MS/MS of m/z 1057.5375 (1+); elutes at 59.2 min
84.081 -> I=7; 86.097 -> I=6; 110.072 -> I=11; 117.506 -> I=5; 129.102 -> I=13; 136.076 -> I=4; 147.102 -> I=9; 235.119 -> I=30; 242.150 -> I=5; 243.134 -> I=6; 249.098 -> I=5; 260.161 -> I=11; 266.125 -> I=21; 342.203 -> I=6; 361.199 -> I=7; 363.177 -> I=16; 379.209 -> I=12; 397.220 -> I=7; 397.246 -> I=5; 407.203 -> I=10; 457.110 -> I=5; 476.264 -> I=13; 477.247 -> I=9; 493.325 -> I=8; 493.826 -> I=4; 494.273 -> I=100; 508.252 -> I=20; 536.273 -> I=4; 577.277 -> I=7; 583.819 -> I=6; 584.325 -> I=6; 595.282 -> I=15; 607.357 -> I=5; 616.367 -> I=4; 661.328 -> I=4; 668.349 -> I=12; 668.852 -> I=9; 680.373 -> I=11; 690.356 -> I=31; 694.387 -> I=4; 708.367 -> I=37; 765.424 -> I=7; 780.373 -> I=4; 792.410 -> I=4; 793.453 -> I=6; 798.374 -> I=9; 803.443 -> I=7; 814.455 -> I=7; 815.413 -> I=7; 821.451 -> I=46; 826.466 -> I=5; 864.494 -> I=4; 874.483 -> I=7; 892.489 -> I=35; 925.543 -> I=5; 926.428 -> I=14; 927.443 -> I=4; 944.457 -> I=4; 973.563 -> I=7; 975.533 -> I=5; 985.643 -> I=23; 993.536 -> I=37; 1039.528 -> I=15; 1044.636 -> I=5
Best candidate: YEASLPHQI
Confidence: 99%
Other contenders: none
PTMs: none | Elemental formula: C48H72N12O15 | Mass error: +5.9 ppm | Explained intensity: 33% | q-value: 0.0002 | Organism: Homo sapiens
Assignments:
84.081 -> I=7 (unassigned); 86.097 -> I=6 (imm L/I); 110.072 -> I=11 (imm H); 117.506 -> I=5 (unassigned); 129.102 -> I=13 (unassigned); 136.076 -> I=4 (imm Y); 147.102 -> I=9 (unassigned); 235.119 -> I=30 (unassigned); 242.150 -> I=5 (y2-H2O); 243.134 -> I=6 (unassigned); 249.098 -> I=5 (unassigned); 260.161 -> I=11 (y2); 266.125 -> I=21 (unassigned); 342.203 -> I=6 (unassigned); 361.199 -> I=7 (unassigned); 363.177 -> I=16 (internal-PHQ); 379.209 -> I=12 (y3-H2O); 397.220 -> I=7 (y3); 397.246 -> I=5 (unassigned); 407.203 -> I=10 (unassigned); 457.110 -> I=5 (unassigned); 476.264 -> I=13 (y4-H2O); 477.247 -> I=9 (y4-NH3); 493.325 -> I=8 (unassigned); 493.826 -> I=4 (unassigned); 494.273 -> I=100 (y4); 508.252 -> I=20 (unassigned); 536.273 -> I=4 (unassigned); 577.277 -> I=7 (unassigned); 583.819 -> I=6 (unassigned); 584.325 -> I=6 (unassigned); 595.282 -> I=15 (unassigned); 607.357 -> I=5 (y5); 616.367 -> I=4 (unassigned); 661.328 -> I=4 (b6); 668.349 -> I=12 (unassigned); 668.852 -> I=9 (unassigned); 680.373 -> I=11 (unassigned); 690.356 -> I=31 (unassigned); 694.387 -> I=4 (y6); 708.367 -> I=37 (unassigned); 765.424 -> I=7 (y7); 780.373 -> I=4 (b7-H2O); 792.410 -> I=4 (unassigned); 793.453 -> I=6 (unassigned); 798.374 -> I=9 (b7); 803.443 -> I=7 (unassigned); 814.455 -> I=7 (unassigned); 815.413 -> I=7 (unassigned); 821.451 -> I=46 (unassigned); 826.466 -> I=5 (unassigned); 864.494 -> I=4 (unassigned); 874.483 -> I=7 (unassigned); 892.489 -> I=35 (unassigned); 925.543 -> I=5 (unassigned); 926.428 -> I=14 (b8); 927.443 -> I=4 (unassigned); 944.457 -> I=4 (unassigned); 973.563 -> I=7 (unassigned); 975.533 -> I=5 (unassigned); 985.643 -> I=23 (unassigned); 993.536 -> I=37 (unassigned); 1039.528 -> I=15 (parent-H2O); 1044.636 -> I=5 (unassigned)

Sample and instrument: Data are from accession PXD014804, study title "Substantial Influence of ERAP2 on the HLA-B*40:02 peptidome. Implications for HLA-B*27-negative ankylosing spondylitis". This one is from Homo sapiens. Conditions of this sample: strain: HMy2.C1R transfected with HLA-B*40:02; material: B lymphoblastoid cells; extract: HLA class I-bound peptides (W6/32 immunoaffinity, acid elution). These are peptides measured without any protease digest. Mass spectrometer Q Exactive, fragmentation HCD.